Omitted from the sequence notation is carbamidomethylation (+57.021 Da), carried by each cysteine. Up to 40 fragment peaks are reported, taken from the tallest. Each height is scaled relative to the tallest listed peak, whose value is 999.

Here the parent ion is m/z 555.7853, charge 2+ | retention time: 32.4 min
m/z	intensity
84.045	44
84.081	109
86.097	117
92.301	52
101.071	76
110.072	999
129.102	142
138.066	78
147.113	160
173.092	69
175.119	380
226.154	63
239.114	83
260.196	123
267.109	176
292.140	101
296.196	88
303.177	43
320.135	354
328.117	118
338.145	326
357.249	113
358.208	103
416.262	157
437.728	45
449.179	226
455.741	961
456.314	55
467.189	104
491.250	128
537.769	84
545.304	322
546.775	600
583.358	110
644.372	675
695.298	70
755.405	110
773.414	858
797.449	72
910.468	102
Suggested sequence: EAHEVELQR [90%]
Formula: C46H75N15O17 | Monoisotopic mass: 1109.5465 Da | Error: +8.6 ppm | Share of listed intensity explained: 80% | Cleavages seen: 7 of 8 | Organism: Mus musculus | Neutral mass: 1109.556 Da
Peak annotations: y1 = 175.119 | y2 = 303.177 | y3 = 416.262 | y4 = 545.304 | y5 = 644.372 | y6 = 773.414 | y7 = 910.468 | y7²⁺ = 455.741 | b3 = 338.145 | b4 = 467.189 | b6 = 695.298 | y6-H2O = 755.405 | b3-H2O = 320.135 | b4-H2O = 449.179 | a2 = 173.092 | parent-H2O²⁺ = 546.775 | internal HE-CO = 239.114 | internal HE = 267.109 | imm E-H2O = 84.045 | imm L/I = 86.097 | imm Q = 101.071 | imm H = 110.072

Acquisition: Sample from Mus musculus. Sample details: strain: MC38; tumor type: colorectal cancer; extract: membrane-enriched fraction. The digesting enzyme was trypsin. Acquired on Q Exactive with HCD.